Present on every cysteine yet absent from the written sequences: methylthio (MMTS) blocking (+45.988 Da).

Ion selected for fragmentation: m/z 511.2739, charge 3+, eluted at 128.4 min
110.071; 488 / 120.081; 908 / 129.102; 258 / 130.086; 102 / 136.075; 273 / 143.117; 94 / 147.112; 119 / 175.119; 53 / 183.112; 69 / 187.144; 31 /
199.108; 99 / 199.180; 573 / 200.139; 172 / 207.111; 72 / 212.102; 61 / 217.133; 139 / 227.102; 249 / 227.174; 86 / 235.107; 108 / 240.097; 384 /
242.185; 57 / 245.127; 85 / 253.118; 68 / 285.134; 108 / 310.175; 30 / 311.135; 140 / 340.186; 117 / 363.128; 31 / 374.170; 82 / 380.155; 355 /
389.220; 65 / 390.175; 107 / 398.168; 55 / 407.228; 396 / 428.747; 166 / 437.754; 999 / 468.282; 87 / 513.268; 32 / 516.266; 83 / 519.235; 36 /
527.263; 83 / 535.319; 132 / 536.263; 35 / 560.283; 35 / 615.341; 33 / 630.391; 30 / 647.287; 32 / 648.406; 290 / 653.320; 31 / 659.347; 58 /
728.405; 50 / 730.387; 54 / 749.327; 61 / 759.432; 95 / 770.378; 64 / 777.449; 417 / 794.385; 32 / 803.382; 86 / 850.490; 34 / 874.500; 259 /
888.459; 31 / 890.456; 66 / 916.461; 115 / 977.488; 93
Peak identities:
- y2+, 253.118
- y3+, 390.175
- y5+, 560.283
- y6+, 659.347
- y9++, 536.263
- y11++, 653.320
- b2+, 227.174
- y2-H2O+, 235.107
- y7-NH3+, 770.378
- y9-H2O++, 527.263
- a2+, 199.180
- int. YAFH, 519.235
- immonium H, 110.071
- immonium F, 120.081
- immonium Y, 136.075
Candidate: LLYAFHQVGIHFS 0.99
Monoisotopic mass: 1530.7983 Da
Mass error: +1.0 ppm
Matched intensity: 31%
Species: Saccharomyces cerevisiae

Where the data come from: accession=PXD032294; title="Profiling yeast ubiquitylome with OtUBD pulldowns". In terms of species, the sample is from Saccharomyces cerevisiae. The sample: material: whole cell lysate, affinity pulldown eluate; medium: YPD; time: mid-exponential phase. Protease: trypsin. Analysis was carried out on Q Exactive.